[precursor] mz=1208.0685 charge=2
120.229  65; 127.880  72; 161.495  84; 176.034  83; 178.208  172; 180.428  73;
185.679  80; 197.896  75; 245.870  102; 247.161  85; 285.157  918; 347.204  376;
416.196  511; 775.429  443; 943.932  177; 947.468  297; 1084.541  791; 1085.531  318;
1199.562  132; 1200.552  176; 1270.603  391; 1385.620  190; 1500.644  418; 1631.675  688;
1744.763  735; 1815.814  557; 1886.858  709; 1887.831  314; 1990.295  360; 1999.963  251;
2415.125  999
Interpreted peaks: {"p": 2415.125, "b3": 285.157, "y10": 1084.541, "y16": 1744.763, "y18": 1886.858, "y15": 1631.675, "y17": 1815.814, "b4": 416.196, "y7": 775.429, "y14": 1500.644, "y12": 1270.603, "y3": 347.204, "y9": 947.468, "y19": 1999.963, "y13": 1385.620, "y18²⁺": 943.932, "y11": 1199.562}
Leading candidate: GVQMIAALMDDADHGDSLLDATR (confidence 0.99)
Mods: none
Intensity explained: 81%
Bond coverage: 14 of 22
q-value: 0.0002
Observed mass: 2414.122 Da

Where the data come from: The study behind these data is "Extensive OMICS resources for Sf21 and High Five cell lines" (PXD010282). The study covers Spodoptera frugiperda and Trichoplusia ni. Recorded for this sample: strain: High Five; material: cells; extract: tryptic peptides, high pH reversed-phase prefractionated; method: MaxQuant Andromeda peak list, HCD FTMS. Proteolysis was carried out with trypsin. The software merged each recognised isotope cluster into one peak at charge 1.